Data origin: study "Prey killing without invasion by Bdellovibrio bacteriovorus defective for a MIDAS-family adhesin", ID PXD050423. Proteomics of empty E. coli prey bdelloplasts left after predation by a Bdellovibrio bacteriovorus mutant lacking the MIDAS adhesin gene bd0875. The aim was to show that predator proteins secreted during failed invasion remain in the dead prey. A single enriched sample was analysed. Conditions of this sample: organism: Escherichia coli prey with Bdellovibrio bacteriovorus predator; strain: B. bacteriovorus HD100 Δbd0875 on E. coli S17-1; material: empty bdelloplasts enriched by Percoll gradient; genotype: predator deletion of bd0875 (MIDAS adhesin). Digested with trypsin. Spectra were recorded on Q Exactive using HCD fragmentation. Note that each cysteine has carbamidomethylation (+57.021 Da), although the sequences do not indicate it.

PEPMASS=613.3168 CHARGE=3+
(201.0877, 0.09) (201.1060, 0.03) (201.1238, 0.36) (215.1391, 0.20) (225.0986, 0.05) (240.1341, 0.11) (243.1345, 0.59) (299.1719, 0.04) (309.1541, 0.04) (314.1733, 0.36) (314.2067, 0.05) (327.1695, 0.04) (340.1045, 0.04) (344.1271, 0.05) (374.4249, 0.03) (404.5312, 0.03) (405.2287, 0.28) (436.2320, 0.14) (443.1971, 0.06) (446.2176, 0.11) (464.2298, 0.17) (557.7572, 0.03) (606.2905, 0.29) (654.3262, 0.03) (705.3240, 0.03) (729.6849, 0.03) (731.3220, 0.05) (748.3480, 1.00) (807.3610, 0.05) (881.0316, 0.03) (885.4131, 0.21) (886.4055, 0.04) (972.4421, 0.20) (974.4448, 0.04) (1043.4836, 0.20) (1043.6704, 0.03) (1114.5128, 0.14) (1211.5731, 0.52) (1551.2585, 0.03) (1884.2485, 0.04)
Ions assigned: 405.23 [y(3) +VMR] | 748.35 [y(6) +PMD] | 885.41 [y(7) +H] | 972.44 [y(8) +S] | 1043.48 [y(9) +A] | 1114.51 [y(10) +A] | 557.76 [y(10)^2+] | 1211.57 [y(11) +P] | 606.29 [y(11)^2+] | 201.12 [b(2) +TV] | 314.21 [b(3) +L] | 731.32 [y(6)-NH3] | 654.33 [y(12)-NH3^2+] | 201.09 [internal EA] | 215.14 [internal LE-CO] | 225.10 [internal SH] | 240.13 [internal PAA] | 243.13 [internal LE] | 314.17 [internal LEA] | 327.17 [internal PAAS] | 344.13 [internal PMD] | 443.20 [internal PMDV] | 464.23 [internal PAASH]
Matches:
#1 TVLEALPAASHPMDVMR: 99%
Theoretical neutral mass: 1836.9226 Da
Error: +3.2 ppm
Cleavages seen: 9 of 16
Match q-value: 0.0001
Precursor neutral mass: 1836.929 Da
Order taken from the database: T1-V2, E4-L6, P12-D14, V15-R17